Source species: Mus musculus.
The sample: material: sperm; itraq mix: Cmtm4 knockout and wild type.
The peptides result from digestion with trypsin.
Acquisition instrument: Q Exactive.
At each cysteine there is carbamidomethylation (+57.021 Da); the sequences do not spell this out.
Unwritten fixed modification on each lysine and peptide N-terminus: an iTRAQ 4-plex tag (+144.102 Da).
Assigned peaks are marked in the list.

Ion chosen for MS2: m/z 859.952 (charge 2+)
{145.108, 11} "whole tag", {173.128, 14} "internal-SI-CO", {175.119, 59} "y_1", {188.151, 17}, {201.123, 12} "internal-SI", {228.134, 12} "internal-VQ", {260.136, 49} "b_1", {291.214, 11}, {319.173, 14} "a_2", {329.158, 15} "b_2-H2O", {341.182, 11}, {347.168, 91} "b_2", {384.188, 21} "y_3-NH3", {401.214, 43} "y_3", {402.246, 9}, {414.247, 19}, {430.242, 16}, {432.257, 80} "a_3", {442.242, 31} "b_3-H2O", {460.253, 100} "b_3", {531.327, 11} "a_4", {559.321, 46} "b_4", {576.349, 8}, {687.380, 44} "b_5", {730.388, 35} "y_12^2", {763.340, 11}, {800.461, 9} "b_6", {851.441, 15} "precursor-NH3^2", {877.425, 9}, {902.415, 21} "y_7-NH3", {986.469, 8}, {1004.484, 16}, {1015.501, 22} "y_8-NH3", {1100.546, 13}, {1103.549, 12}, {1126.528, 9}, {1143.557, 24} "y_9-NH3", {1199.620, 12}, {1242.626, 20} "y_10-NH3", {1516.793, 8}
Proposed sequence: DSIVQLCTTRPER
Confidence: very strong
Molecular formula: C68[13C]3H123N22[15N]O24S | Monoisotopic mass: 1717.8903 Da | Bond coverage: 8 of 12 | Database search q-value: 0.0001 | Neutral mass: 1717.889 Da